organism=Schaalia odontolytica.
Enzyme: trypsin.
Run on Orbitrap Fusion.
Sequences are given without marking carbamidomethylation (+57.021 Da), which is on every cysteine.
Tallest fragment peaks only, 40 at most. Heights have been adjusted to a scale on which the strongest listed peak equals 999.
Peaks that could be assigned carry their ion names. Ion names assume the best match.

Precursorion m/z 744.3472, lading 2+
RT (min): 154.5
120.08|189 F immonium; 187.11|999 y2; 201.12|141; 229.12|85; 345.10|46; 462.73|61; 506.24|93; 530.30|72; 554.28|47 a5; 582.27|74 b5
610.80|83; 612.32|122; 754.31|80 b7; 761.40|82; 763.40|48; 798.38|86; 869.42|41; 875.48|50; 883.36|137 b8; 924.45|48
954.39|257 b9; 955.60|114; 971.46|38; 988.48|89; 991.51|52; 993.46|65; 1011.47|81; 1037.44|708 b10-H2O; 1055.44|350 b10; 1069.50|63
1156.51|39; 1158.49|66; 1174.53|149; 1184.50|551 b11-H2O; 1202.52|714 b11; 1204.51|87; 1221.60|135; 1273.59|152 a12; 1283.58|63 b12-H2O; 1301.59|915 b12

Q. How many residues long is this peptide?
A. Length: 14 residues.

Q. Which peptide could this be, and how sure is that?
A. LMAEHGDEATFVPA
Certainty: very high

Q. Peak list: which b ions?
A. b5, b7, b8, b9, b10, b11 and b12.

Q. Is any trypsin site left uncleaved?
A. No site was missed.

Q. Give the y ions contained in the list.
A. y2.

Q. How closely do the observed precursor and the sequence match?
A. Calc. m/z 744.3454, error +2.4 ppm.